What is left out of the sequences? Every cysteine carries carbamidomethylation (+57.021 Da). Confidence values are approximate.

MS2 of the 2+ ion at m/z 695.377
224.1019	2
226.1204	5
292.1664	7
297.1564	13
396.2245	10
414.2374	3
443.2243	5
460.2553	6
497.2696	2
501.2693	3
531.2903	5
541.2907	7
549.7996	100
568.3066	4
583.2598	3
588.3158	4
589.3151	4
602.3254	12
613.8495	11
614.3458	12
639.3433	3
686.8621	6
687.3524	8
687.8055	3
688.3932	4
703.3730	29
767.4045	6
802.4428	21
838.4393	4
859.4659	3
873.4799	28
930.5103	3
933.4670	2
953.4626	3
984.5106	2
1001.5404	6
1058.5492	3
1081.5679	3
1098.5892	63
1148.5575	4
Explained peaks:
460.2553,y4
531.2903,y5 +A
602.3254,y6 +A
703.3730,y7 +T
802.4428,y8 +V
873.4799,y9 +A
1001.5404,y10 +Q
501.2693,y10 2+
1098.5892,y11 +P
549.7996,y11 2+
613.8495,y12 2+ +K
292.1664,b2 +YK
588.3158,b5 +PQA
859.4659,b8 +VTA
930.5103,b9 +A
443.2243,y4-NH3
984.5106,y10-NH3
1081.5679,y11-NH3
541.2907,y11-NH3 2+
686.8621,prec-NH3 2+
226.1204,int PQ
297.1564,int PQA
396.2245,int PQAV
497.2696,int PQAVT
568.3066,int PQAVTA
614.3458,y12 2+ isotope
Best hit: YKPQAVTAAQANK, probability 99%
Mods: none | Molecular formula: C61H100N18O19 | Monoisotopic mass: 1388.7412 Da | Bonds covered: 9 of 12 | Source protein: Beta'-coat protein (B5AH80) | Neutral mass: 1388.739 Da | Order not shown by the fragments: Q10-K13

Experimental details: Biological source: Adineta vaga. Sample details: material: whole animal soluble protein extract. The peptides come from proteins digested with trypsin. Spectrometer: timsTOF Pro.